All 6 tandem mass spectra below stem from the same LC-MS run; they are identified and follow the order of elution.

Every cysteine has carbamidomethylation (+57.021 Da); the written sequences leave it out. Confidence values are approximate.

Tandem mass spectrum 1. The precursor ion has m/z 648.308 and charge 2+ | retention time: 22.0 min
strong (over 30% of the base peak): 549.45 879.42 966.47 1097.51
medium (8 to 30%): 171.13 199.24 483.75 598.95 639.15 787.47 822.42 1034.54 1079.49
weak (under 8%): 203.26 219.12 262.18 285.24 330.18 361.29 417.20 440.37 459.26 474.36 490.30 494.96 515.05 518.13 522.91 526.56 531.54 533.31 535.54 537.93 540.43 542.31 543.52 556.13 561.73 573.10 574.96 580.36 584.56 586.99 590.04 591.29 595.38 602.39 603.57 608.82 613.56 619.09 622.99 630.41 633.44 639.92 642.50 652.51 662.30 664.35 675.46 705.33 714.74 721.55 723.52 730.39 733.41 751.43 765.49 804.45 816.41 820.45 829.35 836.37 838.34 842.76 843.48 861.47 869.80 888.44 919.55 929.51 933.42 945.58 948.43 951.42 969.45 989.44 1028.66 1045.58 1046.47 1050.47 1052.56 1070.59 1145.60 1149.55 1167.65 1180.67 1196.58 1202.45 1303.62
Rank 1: VVMSGGTMRDDK
Posterior probability: 99%
Marked peaks: 262.18 = y2 | 533.31 = y4 | 664.35 = y5 | 765.49 = y6 | 822.42 = y7 | 879.42 = y8 | 440.37 = y8(2+) | 966.47 = y9 | 483.75 = y9(2+) | 1097.51 = y10 | 549.45 = y10(2+) | 1196.58 = y11 | 598.95 = y11(2+) | 199.24 = b2 | 330.18 = b3 | 417.20 = b4 | 1034.54 = b10 | 1149.55 = b11 | 861.47 = y8-H2O | 948.43 = y9-H2O | 1079.49 = y10-H2O | 171.13 = a2 | 639.15 = p-H2O(2+)

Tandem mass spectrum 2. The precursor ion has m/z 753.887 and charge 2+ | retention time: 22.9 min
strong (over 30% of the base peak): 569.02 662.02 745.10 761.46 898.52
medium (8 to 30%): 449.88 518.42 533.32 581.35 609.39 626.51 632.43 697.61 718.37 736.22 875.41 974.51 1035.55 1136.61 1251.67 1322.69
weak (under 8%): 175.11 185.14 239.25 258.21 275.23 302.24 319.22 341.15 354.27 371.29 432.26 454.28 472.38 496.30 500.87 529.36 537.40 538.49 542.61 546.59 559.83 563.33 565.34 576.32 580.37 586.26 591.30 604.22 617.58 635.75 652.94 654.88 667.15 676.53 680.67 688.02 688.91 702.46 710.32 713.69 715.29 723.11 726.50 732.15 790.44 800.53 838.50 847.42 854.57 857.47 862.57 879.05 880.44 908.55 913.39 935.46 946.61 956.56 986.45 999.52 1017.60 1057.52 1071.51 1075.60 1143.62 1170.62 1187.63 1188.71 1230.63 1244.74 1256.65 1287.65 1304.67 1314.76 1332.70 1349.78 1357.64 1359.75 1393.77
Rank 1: LAADTHHEVTIGSR
Posterior probability: 99%
Marked peaks: 175.11 = y1 | 319.22 = y3 | 432.26 = y4 | 533.32 = y5 | 632.43 = y6 | 761.46 = y7 | 898.52 = y8 | 449.88 = y8(2+) | 1035.55 = y9 | 518.42 = y9(2+) | 1136.61 = y10 | 569.02 = y10(2+) | 1251.67 = y11 | 626.51 = y11(2+) | 1322.69 = y12 | 662.02 = y12(2+) | 1393.77 = y13 | 697.61 = y13(2+) | 185.14 = b2 | 371.29 = b4 | 472.38 = b5 | 609.39 = b6 | 875.41 = b8 | 974.51 = b9 | 1075.60 = b10 | 1332.70 = b13 | 880.44 = y8-H2O | 454.28 = b5-H2O | 591.30 = b6-H2O | 857.47 = b8-H2O | 956.56 = b9-H2O | 1057.52 = b10-H2O | 1170.62 = b11-H2O | 1314.76 = b13-H2O | 581.35 = a6 | 718.37 = a7 | 946.61 = a9 | 745.10 = p-H2O(2+)

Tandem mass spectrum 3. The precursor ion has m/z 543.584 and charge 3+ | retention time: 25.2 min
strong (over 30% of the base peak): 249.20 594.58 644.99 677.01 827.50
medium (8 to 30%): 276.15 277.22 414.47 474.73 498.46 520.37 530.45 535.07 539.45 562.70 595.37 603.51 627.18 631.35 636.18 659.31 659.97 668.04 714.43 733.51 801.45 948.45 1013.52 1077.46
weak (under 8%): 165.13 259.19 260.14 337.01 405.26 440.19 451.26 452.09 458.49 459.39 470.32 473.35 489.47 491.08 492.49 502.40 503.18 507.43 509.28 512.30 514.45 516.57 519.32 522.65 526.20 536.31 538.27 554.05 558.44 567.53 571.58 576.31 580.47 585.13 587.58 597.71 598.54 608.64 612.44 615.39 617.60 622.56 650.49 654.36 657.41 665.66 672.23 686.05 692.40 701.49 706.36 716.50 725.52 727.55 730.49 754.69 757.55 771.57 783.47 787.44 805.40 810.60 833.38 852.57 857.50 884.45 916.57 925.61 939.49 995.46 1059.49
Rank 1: YIFQEM(+15.99)SGHGGTTGK
Posterior probability: 99%
Marked peaks: 520.37 = y6 | 657.41 = y7 | 714.43 = y8 | 801.45 = y9 | 948.45 = y10 | 474.73 = y10(2+) | 1077.46 = y11 | 539.45 = y11(2+) | 677.01 = y13(2+) | 277.22 = b2 | 530.45 = y11-H2O(2+) | 594.58 = y12-H2O(2+) | 668.04 = y13-H2O(2+) | 259.19 = b2-H2O | 249.20 = a2 | 603.51 = y12(2+) or b11-H2O(2+)

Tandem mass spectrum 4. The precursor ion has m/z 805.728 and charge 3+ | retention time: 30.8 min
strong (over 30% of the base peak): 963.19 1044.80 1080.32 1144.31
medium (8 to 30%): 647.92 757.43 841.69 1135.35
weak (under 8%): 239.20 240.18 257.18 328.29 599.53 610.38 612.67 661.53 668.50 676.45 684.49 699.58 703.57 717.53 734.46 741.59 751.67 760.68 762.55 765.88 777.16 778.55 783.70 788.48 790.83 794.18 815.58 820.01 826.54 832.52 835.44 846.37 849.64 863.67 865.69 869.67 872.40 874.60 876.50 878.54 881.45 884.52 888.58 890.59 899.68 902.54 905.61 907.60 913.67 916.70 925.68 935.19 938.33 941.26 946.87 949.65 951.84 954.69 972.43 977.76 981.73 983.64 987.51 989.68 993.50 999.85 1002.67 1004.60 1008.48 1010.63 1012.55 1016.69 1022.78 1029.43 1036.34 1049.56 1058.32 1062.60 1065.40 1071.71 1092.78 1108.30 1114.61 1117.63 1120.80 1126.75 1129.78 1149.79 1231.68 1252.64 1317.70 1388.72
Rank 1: KQAYGADEFAGLRTPAESFGSGR
Posterior probability: 99%
Marked peaks: 610.38 = y6 | 1008.48 = y10 | 703.57 = y14(2+) | 841.69 = y16(2+) | 963.19 = y19(2+) | 1044.80 = y20(2+) | 1080.32 = y21(2+) | 1144.31 = y22(2+) | 257.18 = b2 | 328.29 = b3 | 734.46 = b7 | 1135.35 = y22-H2O(2+) | 239.20 = b2-H2O | 240.18 = b2-NH3 | 757.43 = y22-H2O(3+) or y22-NH3(3+)

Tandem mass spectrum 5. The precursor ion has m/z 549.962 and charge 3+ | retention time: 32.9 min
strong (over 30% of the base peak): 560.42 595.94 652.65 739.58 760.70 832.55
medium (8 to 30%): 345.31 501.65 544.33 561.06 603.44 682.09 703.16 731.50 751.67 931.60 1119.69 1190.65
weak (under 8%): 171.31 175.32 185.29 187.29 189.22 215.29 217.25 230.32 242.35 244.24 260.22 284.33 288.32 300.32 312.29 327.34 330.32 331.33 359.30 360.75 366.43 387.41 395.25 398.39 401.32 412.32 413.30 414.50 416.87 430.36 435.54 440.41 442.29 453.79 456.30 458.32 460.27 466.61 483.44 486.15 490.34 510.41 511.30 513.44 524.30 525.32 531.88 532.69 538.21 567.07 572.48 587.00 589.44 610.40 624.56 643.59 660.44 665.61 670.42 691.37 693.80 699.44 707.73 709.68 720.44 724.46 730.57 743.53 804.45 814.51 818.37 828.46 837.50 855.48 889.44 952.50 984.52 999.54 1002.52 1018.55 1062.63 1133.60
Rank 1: GADTIAGMVTKTDVLR
Posterior probability: 99%
Marked peaks: 288.32 = y2 | 387.41 = y3 | 603.44 = y5 | 731.50 = y6 | 832.55 = y7 | 416.87 = y7(2+) | 931.60 = y8 | 1062.63 = y9 | 531.88 = y9(2+) | 1119.69 = y10 | 560.42 = y10(2+) | 1190.65 = y11 | 595.94 = y11(2+) | 652.65 = y12(2+) | 703.16 = y13(2+) | 760.70 = y14(2+) | 244.24 = b3 | 345.31 = b4 | 458.32 = b5 | 751.67 = y14-H2O(2+) | 501.65 = y14-H2O(3+) or y14-NH3(3+) | 544.33 = p-H2O(3+)

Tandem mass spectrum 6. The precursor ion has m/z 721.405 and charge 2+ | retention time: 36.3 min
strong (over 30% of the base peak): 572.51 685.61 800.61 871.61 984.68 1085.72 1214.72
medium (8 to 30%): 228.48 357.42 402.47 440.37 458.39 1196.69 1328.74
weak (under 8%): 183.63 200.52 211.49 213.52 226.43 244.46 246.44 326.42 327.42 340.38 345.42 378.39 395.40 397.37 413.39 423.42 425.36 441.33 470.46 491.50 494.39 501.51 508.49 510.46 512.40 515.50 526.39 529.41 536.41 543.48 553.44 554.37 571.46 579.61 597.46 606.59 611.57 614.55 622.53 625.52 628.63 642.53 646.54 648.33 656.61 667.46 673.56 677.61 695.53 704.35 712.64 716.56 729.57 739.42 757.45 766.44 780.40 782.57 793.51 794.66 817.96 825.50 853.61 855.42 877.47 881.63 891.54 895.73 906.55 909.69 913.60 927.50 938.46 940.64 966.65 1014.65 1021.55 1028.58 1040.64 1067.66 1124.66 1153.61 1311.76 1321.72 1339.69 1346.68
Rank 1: LNETLADLGLGVRA
Posterior probability: 99%
Marked peaks: 246.44 = y2 | 345.42 = y3 | 402.47 = y4 | 515.50 = y5 | 572.51 = y6 | 685.61 = y7 | 800.61 = y8 | 871.61 = y9 | 984.68 = y10 | 1085.72 = y11 | 1214.72 = y12 | 1328.74 = y13 | 228.48 = b2 | 357.42 = b3 | 458.39 = b4 | 571.46 = b5 | 642.53 = b6 | 757.45 = b7 | 927.50 = b9 | 1040.64 = b10 | 1196.69 = b12 | 327.42 = y3-H2O | 782.57 = y8-H2O | 966.65 = y10-H2O | 340.38 = b3-NH3 | 440.37 = b4-H2O | 553.44 = b5-H2O | 625.52 = b6-NH3 | 739.42 = b7-H2O | 909.69 = b9-H2O | 614.55 = a6

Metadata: The study cultivates the Antarctic nanohaloarchaeon Candidatus Nanohaloarchaeum antarcticus and shows it depends on the haloarchaeal host Halorubrum lacusprofundi. Proteomics of an enrichment co-culture rich in the nanohaloarchaeon assessed its metabolic pathways and the very large SPEARE protein. Protein from one culture was separated by gel electrophoresis into molecular-weight slices, and each slice was analysed. Sample conditions: run type: fraction series; organism: Candidatus Nanohaloarchaeum antarcticus with Halorubrum lacusprofundi (enrichment co-culture); material: cells (whole cell protein extract); extract: SDS-PAGE gel slice, in-gel trypsin digest; fraction: gel slice below 52 kDa. The peptides come from proteins digested with trypsin. Data acquired on Orbitrap Fusion Lumos. Fragment masses are of low resolution, good to about 0.5 m/z.